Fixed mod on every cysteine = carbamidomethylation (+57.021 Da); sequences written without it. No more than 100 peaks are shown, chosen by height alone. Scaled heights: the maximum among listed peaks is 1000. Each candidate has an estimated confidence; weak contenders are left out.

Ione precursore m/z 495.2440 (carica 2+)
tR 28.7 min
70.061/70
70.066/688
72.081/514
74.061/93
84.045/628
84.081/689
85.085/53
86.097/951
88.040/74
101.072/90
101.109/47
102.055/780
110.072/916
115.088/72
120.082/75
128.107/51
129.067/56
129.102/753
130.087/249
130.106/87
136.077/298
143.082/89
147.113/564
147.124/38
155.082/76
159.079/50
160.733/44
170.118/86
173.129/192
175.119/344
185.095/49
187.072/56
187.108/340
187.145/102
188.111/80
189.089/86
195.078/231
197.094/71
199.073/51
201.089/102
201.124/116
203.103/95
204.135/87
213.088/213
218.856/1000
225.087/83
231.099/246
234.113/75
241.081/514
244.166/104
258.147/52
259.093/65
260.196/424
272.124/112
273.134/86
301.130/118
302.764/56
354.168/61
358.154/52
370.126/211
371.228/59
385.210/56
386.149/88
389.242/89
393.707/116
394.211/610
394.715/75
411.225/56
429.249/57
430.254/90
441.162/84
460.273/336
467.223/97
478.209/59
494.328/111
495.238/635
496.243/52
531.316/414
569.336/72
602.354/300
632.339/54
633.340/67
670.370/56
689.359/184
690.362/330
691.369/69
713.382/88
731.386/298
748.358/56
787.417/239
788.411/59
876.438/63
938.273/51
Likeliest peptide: EEEAAAELK (99%)
Chemical formula: C41H68N10O18; Calculated mass: 988.4713 Da; Error: +2.2 ppm; Intensity explained: 43%; Bond coverage: 7 of 8; Organism: Drosophila melanogaster; Observed mass: 988.473 Da
Explained peaks:
- 86.097: imm L/I
- 102.055: a1
- 129.102: y1-H2O
- 84.081: imm K-NH3
- 84.045: imm E-H2O
- 147.113: y1
- 241.081: b2-H2O
- 260.196: y2
- 531.316: y5
- 460.273: y4
- 602.354: y6
- 731.386: y7
- 130.087: y1-NH3
- 231.099: a2
- 370.126: b3-H2O
- 272.124: int. EAA
- 389.242: y3
- 713.382: y7-H2O
- 130.106: y1-H2O iso1
- 441.162: b4-H2O
- 259.093: b2
- 371.228: y3-H2O
- 385.210: int. AAEL
- 85.085: imm K-NH3 iso1
- 101.109: imm K

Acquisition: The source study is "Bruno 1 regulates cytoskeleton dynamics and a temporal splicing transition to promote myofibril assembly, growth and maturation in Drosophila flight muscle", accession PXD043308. The origin of the sample is Drosophila melanogaster. Experimental condition: material: flight muscle. Protease used: trypsin. The fragmentation method was HCD, and the measurements were made on Q Exactive HF.